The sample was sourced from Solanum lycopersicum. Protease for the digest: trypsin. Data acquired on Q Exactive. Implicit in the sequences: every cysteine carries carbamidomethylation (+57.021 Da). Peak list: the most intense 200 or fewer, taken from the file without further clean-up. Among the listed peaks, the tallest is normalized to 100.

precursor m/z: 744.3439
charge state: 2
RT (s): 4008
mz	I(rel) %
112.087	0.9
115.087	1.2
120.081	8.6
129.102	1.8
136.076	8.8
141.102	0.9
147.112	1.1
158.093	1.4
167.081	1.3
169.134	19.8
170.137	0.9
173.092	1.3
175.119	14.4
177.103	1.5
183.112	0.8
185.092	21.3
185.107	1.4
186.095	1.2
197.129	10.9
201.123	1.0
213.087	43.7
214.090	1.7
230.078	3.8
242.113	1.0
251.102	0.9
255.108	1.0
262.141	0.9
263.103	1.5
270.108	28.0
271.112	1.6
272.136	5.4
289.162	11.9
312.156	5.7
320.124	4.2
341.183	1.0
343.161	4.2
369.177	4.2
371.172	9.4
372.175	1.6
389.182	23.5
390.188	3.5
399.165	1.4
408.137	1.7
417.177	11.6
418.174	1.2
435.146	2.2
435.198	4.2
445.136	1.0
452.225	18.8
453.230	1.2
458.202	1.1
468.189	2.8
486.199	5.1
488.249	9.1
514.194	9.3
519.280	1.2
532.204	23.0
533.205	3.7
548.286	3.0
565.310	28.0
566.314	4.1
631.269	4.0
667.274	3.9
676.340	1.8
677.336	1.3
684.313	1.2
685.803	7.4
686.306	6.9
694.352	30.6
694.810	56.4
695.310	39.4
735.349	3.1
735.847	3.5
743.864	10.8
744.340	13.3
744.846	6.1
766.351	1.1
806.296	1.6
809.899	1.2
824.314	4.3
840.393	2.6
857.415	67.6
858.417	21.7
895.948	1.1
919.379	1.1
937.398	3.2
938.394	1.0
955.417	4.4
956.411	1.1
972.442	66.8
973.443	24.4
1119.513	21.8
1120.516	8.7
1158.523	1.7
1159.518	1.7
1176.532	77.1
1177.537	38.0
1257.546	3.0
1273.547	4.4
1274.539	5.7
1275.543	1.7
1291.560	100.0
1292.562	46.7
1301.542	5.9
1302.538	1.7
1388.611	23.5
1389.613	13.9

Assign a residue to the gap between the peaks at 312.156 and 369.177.
The observed gap, 57.021, agrees with the residue mass of glycine (G), 57.021.

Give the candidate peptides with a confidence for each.
VPDGFDYELYNR, 99%

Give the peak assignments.
112.09 -> Imm-R-NH3, 120.08 -> Imm-F, 136.08 -> Imm-Y, 158.09 -> y1-NH3+, 169.13 -> a2+, 170.14 -> a2+ 13C, 175.12 -> y1+, 185.09 -> internal-PD-CO, 186.10 -> internal-PD-CO 13C, 197.13 -> b2+, 213.09 -> internal-PD, 214.09 -> internal-PD 13C, 263.10 -> internal-FD, 270.11 -> internal-PDG, 271.11 -> internal-PDG 13C, 272.14 -> y2-NH3+, 289.16 -> y2+, 312.16 -> b3+, 320.12 -> internal-DGF, 341.18 -> a4+, 369.18 -> b4+, 408.14 -> internal-DYE, 417.18 -> internal-PDGF, 435.20 -> y3-NH3+, 452.23 -> y3+, 453.23 -> y3+ 13C, 532.20 -> internal-PDGFD, 533.21 -> internal-PDGFD 13C, 548.29 -> y4-NH3+, 565.31 -> y4+, 566.31 -> y4+ 13C, 631.27 -> b6+, 676.34 -> y5-H2O+, 685.80 -> y11-H2O++, 686.31 -> y11-H2O++ 13C, 694.35 -> y5+, 694.81 -> y11++, 695.31 -> y11++ 13C, 744.34 -> prec++, 744.85 -> prec++ 13C, 840.39 -> y6-NH3+, 857.42 -> y6+, 858.42 -> y6+ 13C, 955.42 -> y7-NH3+, 972.44 -> y7+, 973.44 -> y7+ 13C, 1119.51 -> y8+, 1120.52 -> y8+ 13C, 1158.52 -> y9-H2O+, 1159.52 -> y9-H2O+ 13C, 1176.53 -> y9+, 1177.54 -> y9+ 13C, 1273.55 -> y10-H2O+, 1274.54 -> y10-NH3+, 1275.54 -> y10-NH3+ 13C, 1291.56 -> y10+, 1292.56 -> y10+ 13C, 1388.61 -> y11+, 1389.61 -> y11+ 13C

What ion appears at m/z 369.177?
The m/z 369.177 peak is b4+, meaning the first 4 residues (VPDG), charge 1+.

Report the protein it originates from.
UDP-arabinopyranose mutase (LOC101252141, A0A3Q7FL29), residues 49 to 60 (shared; other genes: 1).